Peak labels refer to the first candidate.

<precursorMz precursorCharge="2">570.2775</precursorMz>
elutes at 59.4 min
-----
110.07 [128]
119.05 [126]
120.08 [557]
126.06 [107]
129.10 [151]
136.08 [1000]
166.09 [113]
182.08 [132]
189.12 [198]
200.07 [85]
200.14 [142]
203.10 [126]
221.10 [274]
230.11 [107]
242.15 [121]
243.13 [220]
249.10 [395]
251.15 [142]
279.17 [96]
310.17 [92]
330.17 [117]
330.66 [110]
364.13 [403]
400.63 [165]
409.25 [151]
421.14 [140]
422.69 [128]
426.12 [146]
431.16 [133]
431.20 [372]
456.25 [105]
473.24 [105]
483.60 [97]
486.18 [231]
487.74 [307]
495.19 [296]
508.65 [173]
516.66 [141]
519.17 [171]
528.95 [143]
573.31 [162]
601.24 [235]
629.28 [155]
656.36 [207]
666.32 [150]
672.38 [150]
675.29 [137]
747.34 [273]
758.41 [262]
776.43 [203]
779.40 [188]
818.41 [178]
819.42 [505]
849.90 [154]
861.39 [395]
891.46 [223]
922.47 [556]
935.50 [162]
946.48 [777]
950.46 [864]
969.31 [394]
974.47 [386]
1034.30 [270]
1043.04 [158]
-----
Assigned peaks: 166.09 y1 | 279.17 y2 | 776.43 y7 | 891.46 y8 | 249.10 b2 | 364.13 b3 | 421.14 b4 | 747.34 b7 | 861.39 b8 | 431.20 b8²⁺ | 974.47 b9 | 487.74 b9²⁺ | 601.24 b6-H2O | 422.69 b8-NH3²⁺ | 221.10 a2 | 946.48 a9 | 110.07 Imm-H | 120.08 Imm-F
Proposed sequence: [Gln->pyro-Glu]-QHDGPTKNLF, very high
Modified residues: cyclisation to pyroglutamate on the N-terminus
Elemental formula: C51H74N14O16
Mass error: -0.2 ppm
Explained intensity: 36%
Cleavages seen: 6 of 9
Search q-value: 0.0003
Observed mass: 1138.540 Da
Residues whose order the peaks leave open: Q1-H2, P5-K7

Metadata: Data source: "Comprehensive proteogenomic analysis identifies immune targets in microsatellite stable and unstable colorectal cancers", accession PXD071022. Organism: Homo sapiens. Recorded for this sample: material: primary tumor tissue (colon); clinical group: colorectal adenocarcinoma; extract: HLA class I peptides (W6/32 immunoprecipitation). The experiment did not involve protease digestion of the sample. Acquisition was done on Orbitrap Ascend.